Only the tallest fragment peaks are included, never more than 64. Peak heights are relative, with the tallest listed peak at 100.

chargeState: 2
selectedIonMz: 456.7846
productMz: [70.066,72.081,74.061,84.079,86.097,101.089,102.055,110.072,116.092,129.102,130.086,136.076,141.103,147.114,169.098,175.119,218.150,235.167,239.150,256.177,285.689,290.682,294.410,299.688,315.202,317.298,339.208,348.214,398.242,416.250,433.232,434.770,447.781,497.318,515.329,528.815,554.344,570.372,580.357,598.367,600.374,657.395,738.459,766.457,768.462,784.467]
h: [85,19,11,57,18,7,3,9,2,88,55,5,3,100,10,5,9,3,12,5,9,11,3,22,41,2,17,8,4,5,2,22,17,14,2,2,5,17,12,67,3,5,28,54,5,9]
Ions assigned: 70.066 (immonium P), 72.081 (immonium V), 74.061 (immonium T), 86.097 (immonium L/I), 129.102 (y1-H2O), 130.086 (y1-NH3), 141.103 (internal PA-CO), 147.114 (y1), 169.098 (internal PA), 218.150 (y2), 239.150 (b2-NH3), 256.177 (b2), 290.682 (b5-H2O(2+)), 299.688 (b5(2+)), 315.202 (y3), 339.208 (b6-H2O(2+)), 348.214 (b6(2+)), 398.242 (y4-H2O), 416.250 (y4), 447.781 (precursor-H2O(2+)), 497.318 (b4), 570.372 (a5), 580.357 (b5-H2O), 598.367 (b5), 657.395 (y6), 738.459 (a7), 766.457 (b7)
Plausible peptides:
  VRIQTPAK	99%
Mods: none
Calculated mass: 911.5553 Da
Mass error: -0.7 ppm
Cleavages seen: 5 of 7
Residues whose order the peaks leave open: V1-R2, I3-Q4

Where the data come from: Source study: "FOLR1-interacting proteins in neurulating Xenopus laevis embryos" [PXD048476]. This one is from Xenopus laevis. enzyme=trypsin. The mass spectrometer was Q Exactive.